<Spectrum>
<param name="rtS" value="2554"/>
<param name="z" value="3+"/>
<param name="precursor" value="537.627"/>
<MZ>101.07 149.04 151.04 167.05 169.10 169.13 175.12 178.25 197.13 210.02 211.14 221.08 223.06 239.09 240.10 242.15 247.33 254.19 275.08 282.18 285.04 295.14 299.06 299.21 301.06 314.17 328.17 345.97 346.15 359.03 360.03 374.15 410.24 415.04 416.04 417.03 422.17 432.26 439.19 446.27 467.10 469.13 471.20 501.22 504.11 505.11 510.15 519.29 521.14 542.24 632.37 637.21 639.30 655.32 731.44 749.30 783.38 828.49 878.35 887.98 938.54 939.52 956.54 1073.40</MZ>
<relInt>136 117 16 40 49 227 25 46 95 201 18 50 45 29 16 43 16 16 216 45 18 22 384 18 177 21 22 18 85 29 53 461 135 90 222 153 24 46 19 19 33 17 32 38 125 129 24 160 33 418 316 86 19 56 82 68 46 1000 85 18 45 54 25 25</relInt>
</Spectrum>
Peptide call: [+57.0215]-C[+57.0215]GVPAIQPVLSGLSR
Conf.: moderate
Neutral mass: 1609.859 Da
Identified fragments:
101.07: immonium Q
169.10: PA internal
169.13: VP-CO internal
175.12: y1
197.13: VP internal
242.15: IQ internal
275.08: b2
282.18: PAI internal
346.15: a3
374.15: b3
410.24: PAIQ internal
432.26: y4
471.20: b4
519.29: y5
542.24: b5
632.37: y6
655.32: b6
731.44: y7
783.38: b7
828.49: y8
938.54: y9-H2O
939.52: y9-NH3
956.54: y9

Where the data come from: The protease used was trypsin. Fragmentation = HCD.